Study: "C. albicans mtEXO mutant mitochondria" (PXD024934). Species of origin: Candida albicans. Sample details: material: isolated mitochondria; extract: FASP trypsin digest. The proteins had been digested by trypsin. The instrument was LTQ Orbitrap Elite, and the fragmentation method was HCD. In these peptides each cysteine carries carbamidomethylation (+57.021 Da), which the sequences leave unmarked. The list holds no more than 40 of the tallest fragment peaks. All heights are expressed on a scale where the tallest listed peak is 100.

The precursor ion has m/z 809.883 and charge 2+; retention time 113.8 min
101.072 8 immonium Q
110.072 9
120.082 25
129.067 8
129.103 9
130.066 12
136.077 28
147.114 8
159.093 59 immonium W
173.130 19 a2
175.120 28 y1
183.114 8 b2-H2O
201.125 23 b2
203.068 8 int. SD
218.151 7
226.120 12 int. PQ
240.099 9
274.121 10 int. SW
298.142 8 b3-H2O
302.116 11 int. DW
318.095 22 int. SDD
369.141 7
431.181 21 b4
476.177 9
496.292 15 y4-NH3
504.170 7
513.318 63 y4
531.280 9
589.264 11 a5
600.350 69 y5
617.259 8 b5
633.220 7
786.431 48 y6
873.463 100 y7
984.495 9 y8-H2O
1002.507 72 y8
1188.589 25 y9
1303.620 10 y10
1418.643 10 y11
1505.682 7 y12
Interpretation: LSDDWESWSPQIR
Estimated confidence: secure, 99%
PTMs: none; Formula: C72H103N19O24; Calculated monoisotopic mass: 1617.7423 Da; Explained intensity: 81%; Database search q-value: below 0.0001; Measured neutral mass: 1617.751 Da; Stretches of unproven order: P10-I12